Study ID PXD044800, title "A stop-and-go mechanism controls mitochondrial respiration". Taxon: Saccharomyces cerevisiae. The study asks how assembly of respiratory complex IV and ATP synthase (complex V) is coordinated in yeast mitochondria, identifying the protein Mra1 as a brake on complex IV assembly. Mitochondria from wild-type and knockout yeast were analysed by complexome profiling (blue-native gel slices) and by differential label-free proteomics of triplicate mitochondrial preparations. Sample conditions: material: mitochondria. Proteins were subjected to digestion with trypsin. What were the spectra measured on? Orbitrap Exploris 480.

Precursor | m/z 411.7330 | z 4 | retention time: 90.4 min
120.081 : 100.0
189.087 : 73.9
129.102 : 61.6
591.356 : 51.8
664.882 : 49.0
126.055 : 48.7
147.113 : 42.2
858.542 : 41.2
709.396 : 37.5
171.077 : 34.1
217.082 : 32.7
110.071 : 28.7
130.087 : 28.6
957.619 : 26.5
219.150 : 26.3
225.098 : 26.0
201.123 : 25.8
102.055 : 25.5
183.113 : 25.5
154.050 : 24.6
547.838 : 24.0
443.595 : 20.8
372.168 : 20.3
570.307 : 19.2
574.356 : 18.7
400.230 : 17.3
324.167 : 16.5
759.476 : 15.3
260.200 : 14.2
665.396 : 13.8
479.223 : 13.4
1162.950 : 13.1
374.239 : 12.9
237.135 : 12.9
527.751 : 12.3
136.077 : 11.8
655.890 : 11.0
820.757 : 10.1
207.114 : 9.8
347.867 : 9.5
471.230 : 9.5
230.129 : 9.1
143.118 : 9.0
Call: SEVFSHVVK(+57.02)SINIK [90%]
Calculated monoisotopic mass: 1642.9043 Da; Precursor error: -0.8 ppm; Explained intensity: 73%; Bond coverage: 11 of 13; Organism: Saccharomyces cerevisiae; Neutral mass: 1642.903 Da
What each peak is: Imm-E at 102.06, Imm-H at 110.07, Imm-F at 120.08, y1-H2O at 129.10, y1-NH3 at 130.09, y1 at 147.11, internal-SI-H2O at 183.11, a2 at 189.09, internal-SI at 201.12, b2 at 217.08, internal-SH at 225.10, internal-HV at 237.14, y2 at 260.20, internal-SHV at 324.17, internal-FSH at 372.17, y3 at 374.24, y11³⁺ at 443.60, y9²⁺ at 547.84, b10-H2O²⁺ at 570.31, y5 at 574.36, y10²⁺ at 591.36, y11-H2O²⁺ at 655.89, y11²⁺ at 664.88, y6 at 759.48, y7 at 858.54, y8 at 957.62